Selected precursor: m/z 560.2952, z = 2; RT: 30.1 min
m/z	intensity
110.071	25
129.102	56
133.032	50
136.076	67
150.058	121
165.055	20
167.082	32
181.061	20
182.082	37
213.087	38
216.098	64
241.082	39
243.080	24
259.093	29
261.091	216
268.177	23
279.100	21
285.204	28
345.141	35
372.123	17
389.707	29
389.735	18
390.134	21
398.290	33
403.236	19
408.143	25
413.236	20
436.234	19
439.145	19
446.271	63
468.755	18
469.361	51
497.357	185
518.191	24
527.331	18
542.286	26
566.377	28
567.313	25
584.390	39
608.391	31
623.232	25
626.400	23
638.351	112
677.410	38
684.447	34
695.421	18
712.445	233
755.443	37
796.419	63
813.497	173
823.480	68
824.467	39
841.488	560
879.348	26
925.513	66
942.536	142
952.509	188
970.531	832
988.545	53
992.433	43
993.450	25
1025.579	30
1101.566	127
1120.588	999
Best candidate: RKLVSQEEM
Conf.: 99%
Modified residues: none; Elemental formula: C46H82N14O16S; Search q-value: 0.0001; Protein match: Alpha-ketoglutarate dehydrogenase component 4 (KGD4, P82909); Protein positions: 86-94; Order not shown by the fragments: R1-K2
Marked peaks: 970.53 = b(8); 841.49 = b(7); 712.45 = b(6); 261.09 = y(2)-H2O; 497.36 = b(4); 813.50 = a(7); 942.54 = a(8); 150.06 = y(1); 823.48 = b(7)-H2O; 216.10 = SQ internal; 469.36 = a(4); 824.47 = b(7)-NH3; 241.08 = EE-H2O internal; 584.39 = b(5); 345.14 = SQE internal; 684.45 = a(6); 398.29 = b(3); 259.09 = EE internal; 285.20 = b(2); 566.38 = b(5)-H2O; 623.23 = y(5); 408.14 = y(3); 518.19 = y(4)-H2O; 268.18 = b(2)-NH3; 279.10 = y(2); 390.13 = y(3)-H2O; 695.42 = b(6)-NH3

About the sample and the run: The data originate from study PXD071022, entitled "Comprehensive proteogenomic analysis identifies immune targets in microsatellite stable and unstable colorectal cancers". The specimen is from Homo sapiens. Recorded for this sample: material: primary tumor tissue (colon); clinical group: colorectal adenocarcinoma; extract: HLA class I peptides (W6/32 immunoprecipitation). These are peptides measured without any protease digest. Recorded on Orbitrap Ascend.